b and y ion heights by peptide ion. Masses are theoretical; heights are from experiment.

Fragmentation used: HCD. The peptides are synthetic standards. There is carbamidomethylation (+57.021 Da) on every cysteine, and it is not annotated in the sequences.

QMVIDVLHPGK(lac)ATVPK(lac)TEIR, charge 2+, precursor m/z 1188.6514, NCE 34
1440.8057;999 = y12+
815.4622;255 = y6+
1577.8646;185 = y13+
359.1747;133 = b3+
1086.6154;108 = y9+
288.2030;108 = y2+
175.1190;106 = y1+
587.2858;104 = b5+
1343.7529;97 = y11+
260.1064;89 = b2+
686.3542;87 = b6+
1690.9486;70 = y14+
936.4971;65 = b8+
781.4240;62 = b14++
1015.5782;62 = y8+
914.5306;45 = y7+
799.4382;44 = b7+
789.4359;37 = y13++
1286.7314;33 = y10+
472.2588;33 = b4+
720.9065;32 = y12++
1905.0439;29 = y16+
895.5121;28 = y15++
518.2933;22 = y4+
417.2456;20 = y3+
1561.8407;15 = b14+
1009.5677;15 = y17++
1290.6875;14 = b11+
1059.1019;11 = y18++

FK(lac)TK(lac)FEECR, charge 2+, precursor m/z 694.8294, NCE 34
348.1918;999 = b2+
449.2395;477 = b3+
175.1190;329 = y1+
649.3555;41 = b4+

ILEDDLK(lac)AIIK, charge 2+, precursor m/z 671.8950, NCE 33
1116.6146;999 = y9+
227.1754;490 = b2+
987.5721;462 = y8+
444.3181;308 = y4+
147.1128;232 = y1+
1229.6987;230 = y10+
644.4341;220 = y5+
872.5452;180 = y7+
757.5182;170 = y6+
260.1969;169 = y2+
373.2809;148 = y3+
970.5092;54 = b8+
586.2719;52 = b5+
356.2180;50 = b3+
471.2449;19 = b4+

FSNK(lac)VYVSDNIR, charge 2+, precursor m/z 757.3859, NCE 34
866.4366;999 = y7+
965.5051;561 = y8+
604.3049;262 = y5+
703.3734;247 = y6+
402.2459;168 = y3+
549.2667;162 = b4+
175.1190;152 = y1+
1165.6212;136 = y9+
288.2030;77 = y2+
1279.6641;59 = y10+
349.1506;53 = b3+
517.2729;42 = y4+
235.1077;42 = b2+
648.3351;23 = b5+
1366.6962;18 = y11+
483.2562;12 = y8++

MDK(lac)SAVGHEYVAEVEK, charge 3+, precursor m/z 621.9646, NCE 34
147.1128;999 = y1+
709.3515;949 = y13++
1160.5582;850 = y10+
837.4352;750 = y7+
866.9230;725 = y15++
276.1554;687 = y2+
966.4778;687 = y8+
447.1908;582 = b3+
575.3035;539 = y5+
375.2238;492 = y3+
809.4096;489 = y14++
552.2720;457 = y9++
247.0747;426 = b2+
665.8355;403 = y12++
580.7828;370 = y10++
674.3719;280 = y6+
630.3170;256 = y11++
1259.6266;220 = y11+
1103.5367;207 = y9+
288.1554;160 = y5++
504.2664;153 = y4+
1417.6958;142 = y13+
514.2293;126 = b9++
1360.6201;119 = b12+
1330.6637;99 = y12+
1489.6627;76 = b13+
745.3350;75 = b13++
595.7610;72 = b10++
534.2228;69 = b4+
1190.5146;68 = b10+
224.0990;62 = b3++
449.7080;53 = b8++
898.4088;47 = b8+

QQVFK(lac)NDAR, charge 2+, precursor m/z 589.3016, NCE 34
822.4105;999 = y6+
246.1561;906 = y2+
921.4789;813 = y7+
675.3420;581 = y5+
475.2259;429 = y4+
175.1190;241 = y1+
257.1244;136 = b2+
338.1747;133 = y5++
411.7089;99 = y6++
361.1830;95 = y3+
1049.5375;53 = y8+
356.1928;47 = b3+
503.2613;40 = b4+
932.4472;12 = b7+

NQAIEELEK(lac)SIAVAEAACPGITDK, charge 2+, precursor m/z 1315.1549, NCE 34
630.3457;999 = y6+
314.1459;437 = b3+
243.1088;319 = b2+
1127.5579;232 = b9+
147.1128;166 = y1+

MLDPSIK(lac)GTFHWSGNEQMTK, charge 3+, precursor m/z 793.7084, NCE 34
1080.4779;999 = y9+
894.3986;894 = y8+
1010.4833;852 = y17++
861.8989;664 = y14++
245.1318;661 = b2+
360.1588;529 = b3+
248.1605;490 = y2+
1522.6743;446 = y13+
1217.5367;415 = y10+
147.1128;414 = y1+
961.9569;411 = y16++
807.3665;350 = y7+
379.2010;328 = y3+
761.8408;279 = y13++
1364.6052;258 = y11+
1067.9967;230 = y18++
1722.7904;230 = y14+
918.4409;224 = y15++
507.2596;222 = y4+
750.3451;144 = y6+
609.2720;90 = y10++
1124.5388;71 = y19++
508.2601;66 = b9++

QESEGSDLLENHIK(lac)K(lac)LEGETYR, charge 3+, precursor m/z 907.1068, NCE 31
1267.6528;999 = y9+
867.4207;739 = y7+
258.1085;735 = b2+
625.2940;735 = y5+
175.1190;732 = y1+
1123.5686;639 = y18++
937.4863;638 = y14++
1231.6060;622 = y20++
754.3366;520 = y6+
816.4230;383 = y12++
1067.5367;370 = y8+
1380.7369;344 = y10+
994.0284;311 = y15++
1051.5419;310 = y16++
439.2299;222 = y3+
345.1405;211 = b3+
1296.1272;178 = y21++
759.4016;176 = y11++
1095.0579;168 = y17++
880.9443;163 = y13++
338.1823;156 = y2+
634.3301;105 = y9++
1188.0898;89 = y19++
568.2725;88 = y4+
313.1506;82 = y5++
670.2917;70 = b12++
1517.7958;66 = y11+
531.2045;58 = b5+
1631.8387;48 = y12+
826.8917;23 = b14++
983.4918;20 = b16++
618.2366;12 = b6+
1760.8813;11 = y13+
1191.5690;10 = b20++
959.4316;5 = b9+

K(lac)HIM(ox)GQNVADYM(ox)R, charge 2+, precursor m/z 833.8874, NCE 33
338.1823;999 = b2+
451.2664;351 = b3+
485.2177;139 = y3+
1069.4731;120 = y9+
1329.5925;96 = y11+
733.8294;90 = y12++
175.1190;76 = y1+
1216.5085;72 = y10+
1182.5571;65 = b10+
671.2817;62 = y5+
598.3018;50 = b4+
996.4931;44 = b8+
884.3931;34 = y7+
783.3818;30 = b6+
897.4247;29 = b7+
600.2446;27 = y4+
322.1544;21 = y2+
1067.5303;21 = b9+
1012.4517;14 = y8+

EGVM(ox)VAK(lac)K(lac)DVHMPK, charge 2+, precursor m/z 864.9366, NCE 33
244.1656;999 = y2+
147.1128;724 = y1+
375.2061;357 = y3+
512.2650;350 = y4+
1197.6296;316 = y9+
1126.5925;242 = y8+
433.1751;225 = b4+
187.0713;225 = b2+
286.1397;221 = b3+
726.3604;194 = y6+
611.3334;170 = y5+
926.4764;142 = y7+
1217.6083;131 = b10+
1296.6980;117 = y10+